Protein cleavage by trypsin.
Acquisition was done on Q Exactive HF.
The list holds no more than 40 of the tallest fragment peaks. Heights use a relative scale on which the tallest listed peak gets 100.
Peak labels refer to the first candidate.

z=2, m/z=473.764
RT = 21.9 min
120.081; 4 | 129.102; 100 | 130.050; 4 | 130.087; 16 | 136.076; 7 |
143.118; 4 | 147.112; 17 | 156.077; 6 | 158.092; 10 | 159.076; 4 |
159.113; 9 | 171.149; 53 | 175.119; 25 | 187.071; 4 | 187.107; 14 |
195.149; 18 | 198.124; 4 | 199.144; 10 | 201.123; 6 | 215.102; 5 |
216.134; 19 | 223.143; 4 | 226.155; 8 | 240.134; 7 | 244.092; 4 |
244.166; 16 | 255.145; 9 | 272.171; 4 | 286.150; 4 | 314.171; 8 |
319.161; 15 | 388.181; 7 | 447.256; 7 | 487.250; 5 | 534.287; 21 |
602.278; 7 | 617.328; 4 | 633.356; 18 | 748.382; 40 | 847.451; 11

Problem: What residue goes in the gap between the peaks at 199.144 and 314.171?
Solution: A difference of 115.027 is observed; it matches aspartate (D), residue mass 115.027.

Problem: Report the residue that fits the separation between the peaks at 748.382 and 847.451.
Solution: Here the gap is 99.069, a match for valine (V) with its residue mass of 99.068.

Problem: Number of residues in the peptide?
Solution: A total of 9 residues.

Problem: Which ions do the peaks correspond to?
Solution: 129.102 (y1-H2O+), 171.149 (a2+), 748.382 (y7+), 534.287 (y5+), 216.134 (internal SK), 633.356 (y6+), 147.112 (y1+), 130.087 (y1-NH3+), 319.161 (y3+), 187.107 (internal VS), 847.451 (y8+), 199.144 (b2+), 159.113 (internal VS-CO), 314.171 (b3+), 388.181 (internal SKGD), 447.256 (y4+), 215.102 (internal VD), 198.124 (internal SK-H2O)

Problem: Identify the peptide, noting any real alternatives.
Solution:
#1 VVDVSKGDK - near certain

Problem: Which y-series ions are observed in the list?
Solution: y1, y3, y4, y5, y6, y7 and y8.

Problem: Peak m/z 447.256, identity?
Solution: Peak m/z 447.256 -> y4+: the last 4 residues (KGDK), charge 1+.